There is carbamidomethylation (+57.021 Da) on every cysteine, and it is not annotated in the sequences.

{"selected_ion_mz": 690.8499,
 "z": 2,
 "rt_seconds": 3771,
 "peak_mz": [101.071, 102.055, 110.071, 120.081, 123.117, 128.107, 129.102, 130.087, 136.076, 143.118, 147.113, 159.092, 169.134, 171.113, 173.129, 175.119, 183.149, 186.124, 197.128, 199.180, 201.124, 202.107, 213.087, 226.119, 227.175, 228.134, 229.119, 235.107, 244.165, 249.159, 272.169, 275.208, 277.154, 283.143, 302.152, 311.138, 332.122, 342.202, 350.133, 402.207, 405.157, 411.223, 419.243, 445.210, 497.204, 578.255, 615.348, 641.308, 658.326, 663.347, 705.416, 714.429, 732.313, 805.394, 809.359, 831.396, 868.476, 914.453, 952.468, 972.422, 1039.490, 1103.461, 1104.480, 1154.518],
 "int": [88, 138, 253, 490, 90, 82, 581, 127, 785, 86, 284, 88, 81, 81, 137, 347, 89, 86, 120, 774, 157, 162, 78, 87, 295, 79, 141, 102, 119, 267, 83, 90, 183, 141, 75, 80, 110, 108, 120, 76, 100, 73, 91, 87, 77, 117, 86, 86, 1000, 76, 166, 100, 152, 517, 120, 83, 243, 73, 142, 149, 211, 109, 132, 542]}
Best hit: IIDSFFPNGSQR, 99%
Elemental formula: C62H93N17O19
Calculated monoisotopic mass: 1379.6834 Da
Precursor mass error: +1.4 ppm
Backbone bonds with an ion: 6 of 11
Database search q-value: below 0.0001
Source protein: Calcineurin B homologous protein 2 (Chp2, Q9D869)
Species: Mus musculus
Order not shown by the fragments: P7-Q11
Annotation: [(101.071, "Imm-Q"), (120.081, "Imm-F"), (175.119, "y1"), (199.180, "a2"), (227.175, "b2"), (332.122, "DSF-H2O internal"), (342.202, "b3"), (350.133, "DSF internal"), (411.223, "b4-H2O"), (497.204, "DSFF internal"), (658.326, "y6"), (805.394, "y7"), (952.468, "y8"), (1039.490, "y9"), (1154.518, "y10")]

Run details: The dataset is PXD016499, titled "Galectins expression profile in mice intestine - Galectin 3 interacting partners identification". The sample originates from Mus musculus. The study asks whether glycolipid- and galectin-driven (GL-Lect) endocytosis operates in mouse intestinal enterocytes. Galectins in jejunum enterocyte lysates were enriched with lactose beads and identified by MS. His-tagged galectin-3 bound to jejunum (versus PBS alone) was pulled down with Ni-NTA to identify its binding partners. Recorded for this sample: strain: C57BL/6; material: jejunum enterocytes. Digestion enzyme: trypsin. Fragmentation used: HCD.